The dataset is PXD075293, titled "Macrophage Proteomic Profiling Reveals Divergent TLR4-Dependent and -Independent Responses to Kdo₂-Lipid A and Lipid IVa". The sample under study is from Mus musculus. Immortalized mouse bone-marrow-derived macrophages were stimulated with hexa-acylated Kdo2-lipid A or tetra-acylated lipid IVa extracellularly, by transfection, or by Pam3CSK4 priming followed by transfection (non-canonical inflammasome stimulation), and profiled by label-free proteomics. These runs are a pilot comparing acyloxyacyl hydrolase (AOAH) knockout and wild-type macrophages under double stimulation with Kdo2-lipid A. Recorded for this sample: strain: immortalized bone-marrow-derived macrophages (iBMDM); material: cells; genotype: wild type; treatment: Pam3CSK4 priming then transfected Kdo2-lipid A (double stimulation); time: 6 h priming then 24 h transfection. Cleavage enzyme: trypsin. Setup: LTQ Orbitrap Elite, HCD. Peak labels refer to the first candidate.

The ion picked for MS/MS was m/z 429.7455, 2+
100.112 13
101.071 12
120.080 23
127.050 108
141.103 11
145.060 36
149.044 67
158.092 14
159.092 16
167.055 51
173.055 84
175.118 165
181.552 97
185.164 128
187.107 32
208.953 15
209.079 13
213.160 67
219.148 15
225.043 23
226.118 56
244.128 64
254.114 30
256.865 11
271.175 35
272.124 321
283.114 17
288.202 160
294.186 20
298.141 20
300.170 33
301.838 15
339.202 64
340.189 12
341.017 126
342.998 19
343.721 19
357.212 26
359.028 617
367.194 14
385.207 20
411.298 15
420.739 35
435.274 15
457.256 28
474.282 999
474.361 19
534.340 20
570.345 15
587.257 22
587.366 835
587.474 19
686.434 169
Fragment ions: y1 +R at 175.118, y2 +L at 288.202, y3 +W at 474.282, y4 +L at 587.366, y4(2+) at 294.186, y5 +V at 686.434, y5(2+) at 343.721, b2 +GD at 173.055, b3 +V at 272.124, b4 +L at 385.207, y1-NH3 at 158.092, y2-NH3 at 271.175, y3-NH3 at 457.256, b3-H2O at 254.114, b4-H2O at 367.194, a2 at 145.060, a3 at 244.128, a4 at 357.212, prec-H2O(2+) at 420.739, internal-VL-CO at 185.164, internal-VL at 213.160, internal-LW at 300.170, W immonium at 159.092
Matches:
- GDVLWLR 98%
Calculated mass: 857.4759 Da
Intensity explained: 68%
Bond coverage: 5 of 6
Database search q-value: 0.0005
Neutral mass: 857.476 Da
Termini: one end was not made by the enzyme
Order not fixed by the main ion series: G1-D2